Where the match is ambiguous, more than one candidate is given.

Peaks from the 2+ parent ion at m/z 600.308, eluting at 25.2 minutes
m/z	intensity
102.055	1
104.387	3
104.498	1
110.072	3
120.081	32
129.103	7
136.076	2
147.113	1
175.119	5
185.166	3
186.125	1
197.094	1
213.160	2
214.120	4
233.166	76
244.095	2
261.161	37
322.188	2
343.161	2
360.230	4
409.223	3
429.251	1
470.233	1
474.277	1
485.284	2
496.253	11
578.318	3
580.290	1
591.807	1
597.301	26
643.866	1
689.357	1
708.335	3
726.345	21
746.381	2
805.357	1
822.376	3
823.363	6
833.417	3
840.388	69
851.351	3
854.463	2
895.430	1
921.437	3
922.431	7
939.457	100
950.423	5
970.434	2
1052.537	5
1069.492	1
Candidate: FIVNETSSFR, 99%
Molecular formula: C54H82N14O17
Bonds covered: 9 of 9
Protein match: Isethionate sulfite-lyase (iseG, Q727N1)
Residues: 178-187
Stretches of unproven order: none
Assignments: 102.055 [imm E], 120.081 [imm F], 175.119 [y1], 185.166 [int. IV-CO], 186.125 [int. VN-CO], 213.160 [int. IV], 214.120 [int. VN], 233.166 [a2], 244.095 [int. NE], 261.161 [b2], 322.188 [y2], 343.161 [int. VNE], 360.230 [b3], 409.223 [y3], 470.233 [y8^2], 474.277 [b4], 496.253 [y4], 597.301 [y5], 708.335 [y6-H2O], 726.345 [y6], 822.376 [y7-H2O], 823.363 [y7-NH3], 840.388 [y7], 921.437 [y8-H2O], 922.431 [y8-NH3], 939.457 [y8], 1052.537 [y9]

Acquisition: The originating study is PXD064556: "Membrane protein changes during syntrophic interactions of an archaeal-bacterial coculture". The study covers Nitratidesulfovibrio vulgaris str. Hildenborough and Methanococcus maripaludis S2. Sample conditions: material: whole cells; medium: CCMA medium, anaerobic, 37 °C; time: stationary phase. Cleavage enzyme: trypsin. Setup: Orbitrap Exploris 480, HCD.